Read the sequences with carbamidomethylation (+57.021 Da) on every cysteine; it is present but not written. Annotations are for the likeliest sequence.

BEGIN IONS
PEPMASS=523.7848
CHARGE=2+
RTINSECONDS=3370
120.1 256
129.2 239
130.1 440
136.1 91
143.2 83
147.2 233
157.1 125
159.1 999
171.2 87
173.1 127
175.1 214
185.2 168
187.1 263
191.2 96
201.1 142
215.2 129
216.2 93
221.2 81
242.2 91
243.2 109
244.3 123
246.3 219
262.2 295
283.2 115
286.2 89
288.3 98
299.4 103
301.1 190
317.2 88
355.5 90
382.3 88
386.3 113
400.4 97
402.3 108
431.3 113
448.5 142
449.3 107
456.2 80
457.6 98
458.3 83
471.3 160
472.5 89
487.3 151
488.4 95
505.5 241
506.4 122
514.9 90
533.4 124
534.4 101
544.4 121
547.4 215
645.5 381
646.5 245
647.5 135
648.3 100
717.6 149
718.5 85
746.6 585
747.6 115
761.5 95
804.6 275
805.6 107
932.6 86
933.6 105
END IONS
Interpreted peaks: 147.2 -> y1 +K, 246.3 -> y2 +V, 317.2 -> y3 +A, 431.3 -> y4 +N, 544.4 -> y5 +L, 645.5 -> y6 +T, 746.6 -> y7 +T, 932.6 -> y8 +W, 301.1 -> b3 +GGW, 402.3 -> b4 +T, 129.2 -> y1-18, 130.1 -> y1-17, 283.2 -> b3-18, 514.9 -> p-18^2, 159.1 -> imm W, 747.6 -> y7 isotope
Peptide call: GGWTTLNAVK
Posterior probability: 99%
Molecular formula: C47H75N13O14
Calculated mass: 1045.5556 Da
Precursor mass error: -0.6 ppm
Matched intensity: 39%
Bond coverage: 8 of 9
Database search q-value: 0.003
Protein match: Metal binding protein, putative (DR_B0007, Q9RZV4)
Protein positions: 305-314
Taxon: Deinococcus radiodurans
Observed mass: 1045.555 Da
Stretches of unproven order: none

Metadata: Sample from Deinococcus radiodurans R1 = ATCC 13939 = DSM 20539. Protein cleavage by trypsin. Fragmentation type: HCD. The fragment scans are low resolution (about ±0.5 m/z).